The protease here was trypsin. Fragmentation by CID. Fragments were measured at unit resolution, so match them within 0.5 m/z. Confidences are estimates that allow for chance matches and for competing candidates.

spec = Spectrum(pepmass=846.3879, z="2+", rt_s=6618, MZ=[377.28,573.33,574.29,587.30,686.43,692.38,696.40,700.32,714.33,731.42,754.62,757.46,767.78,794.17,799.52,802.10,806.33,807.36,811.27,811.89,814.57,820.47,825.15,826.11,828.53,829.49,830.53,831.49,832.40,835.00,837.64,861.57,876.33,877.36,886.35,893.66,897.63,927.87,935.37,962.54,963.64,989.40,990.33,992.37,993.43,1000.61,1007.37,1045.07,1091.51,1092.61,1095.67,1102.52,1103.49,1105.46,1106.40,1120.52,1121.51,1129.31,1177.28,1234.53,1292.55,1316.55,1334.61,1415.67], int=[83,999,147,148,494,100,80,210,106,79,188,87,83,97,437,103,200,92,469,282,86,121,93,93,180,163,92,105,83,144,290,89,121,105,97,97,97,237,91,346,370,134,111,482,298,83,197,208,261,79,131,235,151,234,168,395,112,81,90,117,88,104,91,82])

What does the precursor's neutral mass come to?
The neutral mass is 1690.761 Da, from (m/z − 1.00728) × 2.

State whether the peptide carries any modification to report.
Yes. Mods: carbamidomethylation on C3.

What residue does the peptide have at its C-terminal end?
F = phenylalanine.

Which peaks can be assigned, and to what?
b5 at 587.30, y5 at 692.38, b6 at 700.32, b7 at 757.46, y6 at 806.33, y6+i at 807.36, precursor-H2O^2 at 837.64, b8 at 886.35, y7 at 935.37, y8 at 992.37, y8+i at 993.43, y9 at 1105.46, y9+i at 1106.40, y10 at 1234.53, b11 at 1292.55

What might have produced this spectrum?
IAC(+57.02)LELGENEYHPF
Match probability: 99%
Alternative assignments: n/a

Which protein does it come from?
NAD(P)H oxidase (H2O2-forming) (CGI_10025370, K1REJ8), residues 1280 to 1293 (shared; other genes: 5).

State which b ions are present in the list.
b5, b6, b7, b8 and b11.

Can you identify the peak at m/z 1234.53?
What appears at m/z 1234.53 is y10, namely the last 10 residues (ELGENEYHPF), charge 1+.

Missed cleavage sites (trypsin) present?
No missed sites.